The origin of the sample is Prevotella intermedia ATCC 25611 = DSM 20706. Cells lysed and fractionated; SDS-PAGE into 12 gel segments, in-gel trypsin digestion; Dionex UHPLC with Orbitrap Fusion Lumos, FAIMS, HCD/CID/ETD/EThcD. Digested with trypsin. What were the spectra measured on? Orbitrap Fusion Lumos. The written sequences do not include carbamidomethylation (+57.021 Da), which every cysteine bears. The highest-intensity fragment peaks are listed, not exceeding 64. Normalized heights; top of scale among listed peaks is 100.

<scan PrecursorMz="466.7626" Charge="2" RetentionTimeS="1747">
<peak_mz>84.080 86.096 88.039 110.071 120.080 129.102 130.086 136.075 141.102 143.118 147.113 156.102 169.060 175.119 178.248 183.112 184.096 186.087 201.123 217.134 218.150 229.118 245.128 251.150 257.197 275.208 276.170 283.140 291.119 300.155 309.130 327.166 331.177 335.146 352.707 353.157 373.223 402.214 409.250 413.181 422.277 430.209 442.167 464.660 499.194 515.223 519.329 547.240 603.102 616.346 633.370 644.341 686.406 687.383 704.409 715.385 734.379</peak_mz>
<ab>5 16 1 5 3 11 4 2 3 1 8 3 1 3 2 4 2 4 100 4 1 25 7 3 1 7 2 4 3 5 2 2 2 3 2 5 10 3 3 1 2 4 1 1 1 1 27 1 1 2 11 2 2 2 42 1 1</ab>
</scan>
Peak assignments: 147.113 = y1+, 275.208 = y2+, 422.277 = y3+, 519.329 = y4+, 633.370 = y5+, 704.409 = y6+, 352.707 = y6++, 409.250 = y7++, 229.118 = b2+, 300.155 = b3+, 129.102 = y1-H2O+, 130.086 = y1-NH3+, 257.197 = y2-H2O+, 616.346 = y5-NH3+, 687.383 = y6-NH3+, 88.039 = a1+, 201.123 = a2+, 186.087 = internal-AN, 217.134 = internal-PF-CO, 245.128 = internal-PF, 276.170 = internal-FK, 283.140 = internal-ANP, 373.223 = internal-PFK, 430.209 = internal-ANPF, 84.080 = Imm-K-NH3, 86.096 = Imm-L/I, 120.080 = Imm-F
Hits:
1) DIANPFKK, 99%
Mods: none | Chemical formula: C43H69N11O12 | Calculated monoisotopic mass: 931.5127 Da | Mass error: -2.2 ppm | Backbone bonds with an ion: 7 of 7 | Order taken from the database: none